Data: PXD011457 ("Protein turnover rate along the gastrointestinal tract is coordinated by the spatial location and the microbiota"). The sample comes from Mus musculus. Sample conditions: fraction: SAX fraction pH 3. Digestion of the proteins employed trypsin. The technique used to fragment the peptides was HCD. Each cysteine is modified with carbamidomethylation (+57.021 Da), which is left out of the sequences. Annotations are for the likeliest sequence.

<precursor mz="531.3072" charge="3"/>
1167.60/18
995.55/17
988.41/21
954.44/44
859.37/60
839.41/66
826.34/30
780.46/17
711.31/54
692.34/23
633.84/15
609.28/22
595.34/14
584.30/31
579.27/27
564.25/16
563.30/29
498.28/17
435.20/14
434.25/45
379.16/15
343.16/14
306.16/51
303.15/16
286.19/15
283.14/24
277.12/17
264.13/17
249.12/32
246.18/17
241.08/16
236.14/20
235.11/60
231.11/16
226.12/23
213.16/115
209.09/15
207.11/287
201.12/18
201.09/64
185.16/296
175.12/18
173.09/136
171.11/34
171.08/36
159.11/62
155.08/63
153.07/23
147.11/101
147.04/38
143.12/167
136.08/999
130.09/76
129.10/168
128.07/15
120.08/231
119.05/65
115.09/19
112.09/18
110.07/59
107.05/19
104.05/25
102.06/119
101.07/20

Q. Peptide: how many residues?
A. Number of residues: 16.

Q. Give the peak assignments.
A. {"147.11": "y1 +K", "246.18": "y2 +V", "595.34": "y5 +TTF", "780.46": "y7 +GK", "995.55": "y10 +GGT", "498.28": "y10++", "1167.60": "y12 +GD", "584.30": "y12++", "633.84": "y13++ +V", "213.16": "b2 +LV", "129.10": "y1-H2O", "130.09": "y1-NH3", "185.16": "a2", "120.08": "Imm-F"}

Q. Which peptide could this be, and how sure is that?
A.
1) LVLVGDGGTGKTTFVK: 99%

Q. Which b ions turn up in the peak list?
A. b2.